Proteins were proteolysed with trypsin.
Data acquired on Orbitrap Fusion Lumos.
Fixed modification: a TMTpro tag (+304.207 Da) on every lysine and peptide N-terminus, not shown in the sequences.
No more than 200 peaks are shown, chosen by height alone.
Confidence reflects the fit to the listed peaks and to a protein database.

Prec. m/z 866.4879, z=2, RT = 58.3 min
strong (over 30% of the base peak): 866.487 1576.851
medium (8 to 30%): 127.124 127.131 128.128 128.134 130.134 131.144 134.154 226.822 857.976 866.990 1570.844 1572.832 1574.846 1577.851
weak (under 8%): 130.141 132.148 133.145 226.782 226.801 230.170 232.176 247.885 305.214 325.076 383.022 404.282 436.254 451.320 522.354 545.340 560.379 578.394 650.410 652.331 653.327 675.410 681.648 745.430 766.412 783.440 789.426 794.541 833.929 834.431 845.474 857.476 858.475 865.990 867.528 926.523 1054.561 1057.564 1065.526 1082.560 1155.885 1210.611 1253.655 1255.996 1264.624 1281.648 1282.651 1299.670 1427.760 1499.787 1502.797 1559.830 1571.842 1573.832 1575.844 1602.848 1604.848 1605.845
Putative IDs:
- VRDMFEQAK - 99%
Calculated mass: 1730.9635 Da
Precursor mass error: -1.3 ppm
Intensity explained: 59%
Cleavages seen: 7 of 8
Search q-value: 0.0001
Measured neutral mass: 1730.961 Da
Order taken from the database: F5-E6
Ions assigned:
127.124  reporter ion
127.131  reporter ion
128.128  reporter ion
128.134  reporter ion
130.134  reporter ion
130.141  reporter ion
131.144  reporter ion
132.148  reporter ion
133.145  reporter ion
134.154  reporter ion
305.214  tag ion
404.282  b1
451.320  y1
522.354  y2
560.379  b2
650.410  y3
675.410  b3
789.426  b4-NH3
857.476  precursor-H2O++
857.976  precursor-NH3++
858.475  precursor-NH3++ iso1
866.487  precursor++
866.990  precursor++ iso1
926.523  y5
1054.561  a6
1057.564  y6
1065.526  b6-NH3
1082.560  b6
1210.611  b7
1253.655  a8
1264.624  b8-NH3
1281.648  b8
1282.651  b8 iso1